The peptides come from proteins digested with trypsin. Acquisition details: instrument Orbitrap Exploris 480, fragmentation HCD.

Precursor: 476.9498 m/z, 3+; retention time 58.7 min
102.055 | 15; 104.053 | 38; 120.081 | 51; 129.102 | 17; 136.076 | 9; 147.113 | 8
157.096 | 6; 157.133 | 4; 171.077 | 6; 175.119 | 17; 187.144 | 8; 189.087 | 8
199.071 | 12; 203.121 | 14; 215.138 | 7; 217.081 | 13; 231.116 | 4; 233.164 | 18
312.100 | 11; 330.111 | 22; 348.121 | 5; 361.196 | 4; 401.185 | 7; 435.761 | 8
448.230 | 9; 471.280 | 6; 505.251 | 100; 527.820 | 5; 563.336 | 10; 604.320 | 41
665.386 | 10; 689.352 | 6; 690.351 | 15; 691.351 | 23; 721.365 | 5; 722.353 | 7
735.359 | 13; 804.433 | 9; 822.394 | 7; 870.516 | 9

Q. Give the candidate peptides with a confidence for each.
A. {"VGFALAPDKGLGKR": "99%"}

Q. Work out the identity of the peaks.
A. 120.081: imm(F); 129.102: a2; 157.096: b2; 175.119: y1; 435.761: y8^2+; 471.280: y9^2+; 527.820: y10^2+; 563.336: y11^2+; 665.386: y13^2+; 870.516: y8
Probably co-isolated: ESMVGSWR (2+), giving 217.081: b2; 348.121: b3; 361.196: y2; 448.230: y3; 505.251: y4; 604.320: y5; 735.359: y6; 822.394: y7